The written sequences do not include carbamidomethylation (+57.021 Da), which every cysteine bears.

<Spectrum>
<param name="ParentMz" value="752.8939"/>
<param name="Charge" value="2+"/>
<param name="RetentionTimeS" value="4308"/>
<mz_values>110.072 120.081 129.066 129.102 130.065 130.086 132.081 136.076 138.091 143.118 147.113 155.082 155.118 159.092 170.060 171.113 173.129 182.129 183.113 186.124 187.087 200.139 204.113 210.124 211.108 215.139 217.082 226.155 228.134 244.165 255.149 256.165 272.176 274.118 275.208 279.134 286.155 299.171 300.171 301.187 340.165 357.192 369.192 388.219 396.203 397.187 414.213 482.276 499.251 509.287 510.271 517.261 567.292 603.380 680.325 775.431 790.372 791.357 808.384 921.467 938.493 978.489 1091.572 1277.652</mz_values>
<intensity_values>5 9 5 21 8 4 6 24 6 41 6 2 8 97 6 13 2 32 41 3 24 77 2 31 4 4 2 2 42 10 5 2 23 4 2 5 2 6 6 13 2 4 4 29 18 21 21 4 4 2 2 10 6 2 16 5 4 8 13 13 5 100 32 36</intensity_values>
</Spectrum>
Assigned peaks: 147.113 y(1); 244.165 y(2); 301.187 y(3); 388.219 y(4); 517.261 y(5); 680.325 y(6); 808.384 y(7); 921.467 y(8); 978.489 y(9); 1091.572 y(10); 1277.652 y(11); 228.134 b(2); 414.213 b(3); 129.102 y(1)-H2O; 130.086 y(1)-NH3; 226.155 y(2)-H2O; 499.251 y(5)-H2O; 790.372 y(7)-H2O; 791.357 y(7)-NH3; 210.124 b(2)-H2O; 211.108 b(2)-NH3; 396.203 b(3)-H2O; 397.187 b(3)-NH3; 509.287 b(4)-H2O; 510.271 b(4)-NH3; 567.292 b(5)-NH3; 200.139 a(2); 143.118 internal IG-CO; 155.082 internal GP; 171.113 internal IG; 217.082 internal ES; 272.176 internal WI-CO; 286.155 internal VW; 299.171 internal GLQ; 300.171 internal WI; 357.192 internal WIG; 136.076 Y immonium; 159.092 W immonium
Rank 1: QVWIGLQYESGPK
Confidence: 99%
Alternatives: n/a
PTMs: none; Molecular formula: C70H105N17O20; Share of listed intensity explained: 79%; Cleavages seen: 11 of 12; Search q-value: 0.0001; Measured neutral mass: 1503.773 Da

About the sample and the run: The protease here was trypsin. Acquisition was done on Q Exactive.